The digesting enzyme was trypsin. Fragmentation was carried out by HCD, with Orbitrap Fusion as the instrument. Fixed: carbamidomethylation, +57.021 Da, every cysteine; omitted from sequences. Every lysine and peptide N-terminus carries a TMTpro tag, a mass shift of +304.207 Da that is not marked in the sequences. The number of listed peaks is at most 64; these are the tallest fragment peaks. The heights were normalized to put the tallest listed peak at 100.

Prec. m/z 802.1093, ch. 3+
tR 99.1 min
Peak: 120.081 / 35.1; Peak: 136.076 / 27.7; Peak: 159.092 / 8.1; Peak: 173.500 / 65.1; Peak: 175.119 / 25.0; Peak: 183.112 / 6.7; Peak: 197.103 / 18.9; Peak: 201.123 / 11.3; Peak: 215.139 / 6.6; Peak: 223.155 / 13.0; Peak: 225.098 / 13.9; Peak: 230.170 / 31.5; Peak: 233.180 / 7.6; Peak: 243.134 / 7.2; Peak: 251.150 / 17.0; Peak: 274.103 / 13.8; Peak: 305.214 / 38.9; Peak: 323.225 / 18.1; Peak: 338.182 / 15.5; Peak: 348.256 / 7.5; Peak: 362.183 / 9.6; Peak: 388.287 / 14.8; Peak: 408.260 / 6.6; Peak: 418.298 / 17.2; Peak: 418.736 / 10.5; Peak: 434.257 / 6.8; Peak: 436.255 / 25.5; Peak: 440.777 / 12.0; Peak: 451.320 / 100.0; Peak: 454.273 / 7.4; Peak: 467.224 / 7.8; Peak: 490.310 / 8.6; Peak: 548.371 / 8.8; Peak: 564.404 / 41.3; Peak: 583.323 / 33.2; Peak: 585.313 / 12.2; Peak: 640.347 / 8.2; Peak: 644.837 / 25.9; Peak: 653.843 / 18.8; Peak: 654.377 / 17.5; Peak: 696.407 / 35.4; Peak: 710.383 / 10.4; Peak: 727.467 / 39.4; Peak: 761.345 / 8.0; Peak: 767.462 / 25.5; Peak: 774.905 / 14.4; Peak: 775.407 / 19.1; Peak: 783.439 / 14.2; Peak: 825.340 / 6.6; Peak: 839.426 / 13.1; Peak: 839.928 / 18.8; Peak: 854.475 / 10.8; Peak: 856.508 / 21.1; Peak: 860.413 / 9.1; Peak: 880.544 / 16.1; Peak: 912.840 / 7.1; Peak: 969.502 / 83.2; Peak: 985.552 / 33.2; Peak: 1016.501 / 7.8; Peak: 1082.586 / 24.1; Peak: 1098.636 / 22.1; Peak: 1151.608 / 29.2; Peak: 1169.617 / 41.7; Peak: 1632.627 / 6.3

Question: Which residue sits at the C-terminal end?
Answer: The residue is lysine (K).

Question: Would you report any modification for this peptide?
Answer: The answer is no.

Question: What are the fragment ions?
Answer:
- y_1 +K, 451.320
- y_2 +L, 564.404
- y_3 +Y, 727.467
- y_4 +E, 856.508
- y_5 +E, 985.552
- y_6 +L, 1098.636
- b_1 +M, 436.255
- b_2 +F, 583.323
- b_3 +L, 696.407
- b_4 +S, 783.439
- b_5 +A, 854.475
- b_6 +D, 969.502
- b_7 +I, 1082.586
- b_8 +S, 1169.617
- b_9²⁺ +H, 653.843
- b_10²⁺ +L, 710.383
- b_11²⁺ +E, 774.905
- b_12²⁺ +E, 839.426
- b_8-H2O, 1151.608
- b_9-H2O²⁺, 644.837
- a_1, 408.260
- int(LS-H2O), 183.112
- int(SH-CO), 197.103
- int(LS), 201.123
- int(LE-CO), 215.139
- int(HL-CO), 223.155
- int(SH), 225.098
- int(LE), 243.134
- int(HL), 251.150
- int(SAD), 274.103
- int(ISH), 338.182
- int(SHLE), 467.224
- Imm-F, 120.081
- Imm-Y, 136.076
- tag ion, 305.214
- b_11²⁺ isotope, 775.407
- b_12²⁺ isotope, 839.928

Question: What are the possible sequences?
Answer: MFLSADISHLEEYLK, probability 0.99

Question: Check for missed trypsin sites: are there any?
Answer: No missed cleavages.

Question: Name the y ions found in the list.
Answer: y1, y2, y3, y4, y5 and y6.

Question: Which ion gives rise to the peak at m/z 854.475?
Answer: The peak at m/z 854.475 is the ion b_5, which here means the first 5 residues (MFLSA), charge 1+.